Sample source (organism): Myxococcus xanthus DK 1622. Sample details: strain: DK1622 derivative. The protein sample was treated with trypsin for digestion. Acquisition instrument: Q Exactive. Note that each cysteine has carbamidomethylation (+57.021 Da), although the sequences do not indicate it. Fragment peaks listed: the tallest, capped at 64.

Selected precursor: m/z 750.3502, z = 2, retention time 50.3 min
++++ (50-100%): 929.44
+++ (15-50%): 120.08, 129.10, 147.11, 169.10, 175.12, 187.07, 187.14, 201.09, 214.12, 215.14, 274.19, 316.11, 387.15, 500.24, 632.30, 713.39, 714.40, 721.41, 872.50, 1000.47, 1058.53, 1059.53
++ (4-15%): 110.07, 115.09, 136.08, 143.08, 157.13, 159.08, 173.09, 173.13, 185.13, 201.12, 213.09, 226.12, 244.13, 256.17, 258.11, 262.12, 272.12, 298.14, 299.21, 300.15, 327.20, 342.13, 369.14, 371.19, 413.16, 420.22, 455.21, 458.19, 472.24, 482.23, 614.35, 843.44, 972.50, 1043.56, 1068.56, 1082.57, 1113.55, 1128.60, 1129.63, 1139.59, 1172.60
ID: DAEALAPAEPDSWK, 90%
Molecular formula: C66H98N16O24
Theoretical neutral mass: 1498.6940 Da
Explained intensity: 44%
From protein: Thioredoxin (MXAN_2256, Q1DA46)
Position in protein: 525-538
Species: Myxococcus xanthus
Measured neutral mass: 1498.686 Da
Fragment assignments: y8 (929.44), y5 (632.30), b4 (387.15), b3 (316.11), b2 (187.07), y9 (1000.47), y1-H2O (129.10), b5 (500.24), y1 (147.11), a2 (159.08), internal-EPD (342.13), y10 (1113.55), internal-AEA (272.12), b4-H2O (369.14), internal-PAE (298.14), b5-H2O (482.23), y3 (420.22), a5 (472.24), internal-ALA (256.17)